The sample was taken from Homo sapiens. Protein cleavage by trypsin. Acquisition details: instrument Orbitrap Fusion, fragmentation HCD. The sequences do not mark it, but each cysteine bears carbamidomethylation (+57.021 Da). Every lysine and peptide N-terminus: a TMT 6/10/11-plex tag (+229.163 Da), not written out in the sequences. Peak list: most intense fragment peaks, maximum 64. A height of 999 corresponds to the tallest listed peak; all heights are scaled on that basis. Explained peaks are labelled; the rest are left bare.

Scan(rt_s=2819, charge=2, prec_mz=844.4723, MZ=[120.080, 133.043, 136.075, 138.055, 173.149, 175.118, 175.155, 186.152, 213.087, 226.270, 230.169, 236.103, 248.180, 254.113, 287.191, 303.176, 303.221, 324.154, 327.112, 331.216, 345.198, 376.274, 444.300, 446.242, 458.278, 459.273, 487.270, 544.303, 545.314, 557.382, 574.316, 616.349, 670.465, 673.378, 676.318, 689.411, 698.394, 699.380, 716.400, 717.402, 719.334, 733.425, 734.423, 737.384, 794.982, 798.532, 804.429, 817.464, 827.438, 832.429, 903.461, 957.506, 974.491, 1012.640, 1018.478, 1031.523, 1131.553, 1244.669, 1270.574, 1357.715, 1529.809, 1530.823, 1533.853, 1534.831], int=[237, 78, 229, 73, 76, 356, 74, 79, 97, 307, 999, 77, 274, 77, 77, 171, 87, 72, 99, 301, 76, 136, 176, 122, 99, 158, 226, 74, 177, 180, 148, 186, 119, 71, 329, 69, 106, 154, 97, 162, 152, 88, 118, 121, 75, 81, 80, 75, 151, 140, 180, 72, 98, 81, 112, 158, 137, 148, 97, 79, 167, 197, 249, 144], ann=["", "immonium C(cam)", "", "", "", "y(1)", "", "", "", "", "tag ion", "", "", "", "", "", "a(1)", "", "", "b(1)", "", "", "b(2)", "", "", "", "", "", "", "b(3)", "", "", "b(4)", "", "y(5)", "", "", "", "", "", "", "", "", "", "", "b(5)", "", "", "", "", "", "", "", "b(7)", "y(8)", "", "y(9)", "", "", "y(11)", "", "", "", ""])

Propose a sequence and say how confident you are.
TILLQVDQNCVR
Assignment confidence: very strong, 99%

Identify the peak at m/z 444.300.
The annotation at m/z 444.300 is b(2), which stands for the first 2 residues (TI), charge 1+.

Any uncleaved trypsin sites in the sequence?
Missed cleavages: none.

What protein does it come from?
UV radiation resistance-associated gene protein (UVRAG, Q9P2Y5), residues 177 to 188.

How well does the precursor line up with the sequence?
With a calculated m/z of 844.4718, the error comes to +0.6 ppm.